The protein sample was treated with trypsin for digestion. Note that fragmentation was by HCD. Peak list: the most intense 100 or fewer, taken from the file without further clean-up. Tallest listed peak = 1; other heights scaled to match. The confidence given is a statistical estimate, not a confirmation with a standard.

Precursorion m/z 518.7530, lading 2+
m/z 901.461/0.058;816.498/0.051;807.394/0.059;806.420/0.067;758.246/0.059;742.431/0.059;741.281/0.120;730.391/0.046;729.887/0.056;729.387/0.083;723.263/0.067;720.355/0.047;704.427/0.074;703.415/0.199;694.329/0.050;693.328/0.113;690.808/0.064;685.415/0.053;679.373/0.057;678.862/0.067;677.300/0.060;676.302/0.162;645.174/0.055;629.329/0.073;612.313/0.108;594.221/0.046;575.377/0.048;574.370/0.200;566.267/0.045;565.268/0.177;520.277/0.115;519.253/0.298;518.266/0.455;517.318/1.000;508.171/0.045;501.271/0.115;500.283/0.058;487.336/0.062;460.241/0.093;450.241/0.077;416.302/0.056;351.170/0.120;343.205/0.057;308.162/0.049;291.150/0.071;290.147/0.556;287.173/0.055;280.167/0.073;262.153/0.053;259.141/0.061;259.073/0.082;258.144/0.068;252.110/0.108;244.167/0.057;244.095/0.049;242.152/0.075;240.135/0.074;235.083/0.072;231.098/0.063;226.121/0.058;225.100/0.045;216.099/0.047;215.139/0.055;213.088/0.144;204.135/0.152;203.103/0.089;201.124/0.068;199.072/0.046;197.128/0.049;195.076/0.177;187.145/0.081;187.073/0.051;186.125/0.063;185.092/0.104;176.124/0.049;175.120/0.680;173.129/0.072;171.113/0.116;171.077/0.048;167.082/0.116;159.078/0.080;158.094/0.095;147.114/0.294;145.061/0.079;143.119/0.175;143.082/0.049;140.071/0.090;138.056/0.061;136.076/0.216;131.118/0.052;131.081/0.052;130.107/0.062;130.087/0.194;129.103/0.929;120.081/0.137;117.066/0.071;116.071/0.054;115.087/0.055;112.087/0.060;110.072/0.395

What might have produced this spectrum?
- ETLQDVM[Oxidation]GK	confident

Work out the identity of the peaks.
y(1)-H2O 129.103 | y(1)-NH3 130.087 | y(1)-H2O iso1 130.107 | y(1) 147.114 | y(2)-H2O 186.125 | a(2) 203.103 | y(2) 204.135 | b(2)-H2O 213.088 | b(2) 231.098 | y(3)-CH4SO 287.173 | y(3) 351.170 | y(4) 450.241 | y(5)-CH4SO 501.271 | y(5) 565.268 | y(5) iso1 566.267 | y(6)-CH4SO 629.329 | y(6)-NH3 676.302 | y(6)-NH3 iso1 677.300 | y(6) 693.328 | y(6) iso1 694.329
Another precursor seems to contribute: NHTGDSEIESALKR/3 at m/z 519.59, with y(1) 175.120 | b(2) 252.110 | y(3) 416.302 | y(4) 487.336 | y(5) 574.370 | y(6) 703.415 | b(7) 741.281 | y(7) 816.498